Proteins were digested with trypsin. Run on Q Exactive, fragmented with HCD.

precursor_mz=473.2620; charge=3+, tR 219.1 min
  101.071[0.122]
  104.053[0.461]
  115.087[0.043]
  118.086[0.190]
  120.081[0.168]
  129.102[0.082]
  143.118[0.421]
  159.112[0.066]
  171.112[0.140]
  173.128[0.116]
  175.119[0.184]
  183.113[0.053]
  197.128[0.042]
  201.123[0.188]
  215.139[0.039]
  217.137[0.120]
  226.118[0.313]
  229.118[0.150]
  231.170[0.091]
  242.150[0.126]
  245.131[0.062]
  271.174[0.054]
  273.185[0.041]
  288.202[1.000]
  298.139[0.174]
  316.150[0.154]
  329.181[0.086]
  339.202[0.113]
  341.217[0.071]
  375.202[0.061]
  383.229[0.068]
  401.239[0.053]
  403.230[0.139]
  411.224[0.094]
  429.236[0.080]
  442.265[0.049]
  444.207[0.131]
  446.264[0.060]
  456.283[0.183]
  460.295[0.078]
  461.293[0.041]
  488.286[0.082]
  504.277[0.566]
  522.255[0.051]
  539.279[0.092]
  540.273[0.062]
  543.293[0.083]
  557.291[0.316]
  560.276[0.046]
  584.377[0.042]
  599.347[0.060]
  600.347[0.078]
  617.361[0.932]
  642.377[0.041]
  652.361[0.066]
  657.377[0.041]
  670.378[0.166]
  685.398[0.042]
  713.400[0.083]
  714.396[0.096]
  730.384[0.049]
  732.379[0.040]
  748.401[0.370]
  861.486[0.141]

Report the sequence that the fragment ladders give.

The precursor's neutral mass is 1416.764 Da, given m/z 473.2620 and charge 3+.

Beginning at water plus a proton (19.018), read the y ions from the C-terminus:
y1 175.119: +156.101 = R
y2 288.202: +113.083 = L/I
y3 403.230: +115.028 = D
y4 504.277: +101.047 = T
y5 617.361: +113.084 = L/I
y6 748.401: +131.040 = M
y7 861.486: +113.085 = L/I
Gap from the last y ion to MH+: 556.29 = an unassigned stretch

Take a proton (1.007) as the start and read the b series from the N-terminus:
b2 229.118: +228.111 = possibly D + L/I, or E + V, or M + P (order not shown)
b3 316.150: +87.032 = S
b4 429.236: +113.086 = L/I
b5 557.291: +128.055 = Q
b6 670.378: +113.087 = L/I

Reading, N- to C-terminus: [gap 228.111]SLQLMLTDLR (unresolved stretches are given as masses). L is written for L/I.

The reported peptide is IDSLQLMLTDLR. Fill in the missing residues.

Gap 228.111 -> ID (228.111)
Total: 1416.765 Da calculated, 1416.764 Da from the precursor.

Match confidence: 0.99
Interpreted peaks:
| m/z | ion |
|---|---|
| 175.119 | y_1+ |
| 288.202 | y_2+ |
| 403.230 | y_3+ |
| 504.277 | y_4+ |
| 617.361 | y_5+ |
| 748.401 | y_6+ |
| 861.486 | y_7+ |
| 229.118 | b_2+ |
| 316.150 | b_3+ |
| 429.236 | b_4+ |
| 557.291 | b_5+ |
| 670.378 | b_6+ |
| 271.174 | y_2-NH3+ |
| 599.347 | y_5-H2O+ |
| 730.384 | y_6-H2O+ |
| 298.139 | b_3-H2O+ |
| 411.224 | b_4-H2O+ |
| 539.279 | b_5-H2O+ |
| 652.361 | b_6-H2O+ |
| 201.123 | a_2+ |
| 401.239 | a_4+ |
| 642.377 | a_6+ |
| 197.128 | LT-H2O internal |
| 215.139 | LT internal |
| 217.137 | LM-CO internal |
| 242.150 | LQ internal |
| 245.131 | LM internal |
| 329.181 | SLQ internal |
| 442.265 | SLQL internal |
| 444.207 | DSLQ internal |
| 101.071 | imm Q |
| 104.053 | imm M |